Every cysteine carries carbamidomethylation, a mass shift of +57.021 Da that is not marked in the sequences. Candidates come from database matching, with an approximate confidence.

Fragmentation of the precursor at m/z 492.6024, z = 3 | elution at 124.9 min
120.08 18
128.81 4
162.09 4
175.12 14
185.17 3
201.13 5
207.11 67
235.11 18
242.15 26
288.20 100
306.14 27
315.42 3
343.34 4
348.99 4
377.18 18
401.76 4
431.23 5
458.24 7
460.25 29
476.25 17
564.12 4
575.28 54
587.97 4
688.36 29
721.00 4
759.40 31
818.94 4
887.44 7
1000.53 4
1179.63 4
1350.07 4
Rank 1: SFAAVIQALDGDIR, probability 99%
Chemical formula: C65H106N18O21
Error: +5.0 ppm
Explained intensity: 86%
Bond coverage: 10 of 13
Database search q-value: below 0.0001
Observed mass: 1474.785 Da
Order not fixed by the main ion series: S1-F2, I6-Q7, G11-D12
Ion assignments:
120.08 18 F immonium
128.81 4 ?
162.09 4 ?
175.12 14 y1+
185.17 3 ?
201.13 5 ?
207.11 67 a2+
235.11 18 b2+
242.15 26 int IQ
288.20 100 y2+
306.14 27 b3+
315.42 3 ?
343.34 4 ?
348.99 4 ?
377.18 18 b4+
401.76 4 ?
431.23 5 ?
458.24 7 b5-H2O+
460.25 29 y4+
476.25 17 b5+
564.12 4 ?
575.28 54 y5+
587.97 4 ?
688.36 29 y6+
721.00 4 ?
759.40 31 y7+
818.94 4 ?
887.44 7 ?
1000.53 4 ?
1179.63 4 ?
1350.07 4 ?

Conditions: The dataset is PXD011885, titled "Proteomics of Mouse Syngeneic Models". This one is from Mus musculus. Experimental condition: strain: 4T1; tumor type: breast cancer; extract: membrane-enriched fraction. Digest: trypsin. Recorded with HCD fragmentation (instrument: Q Exactive).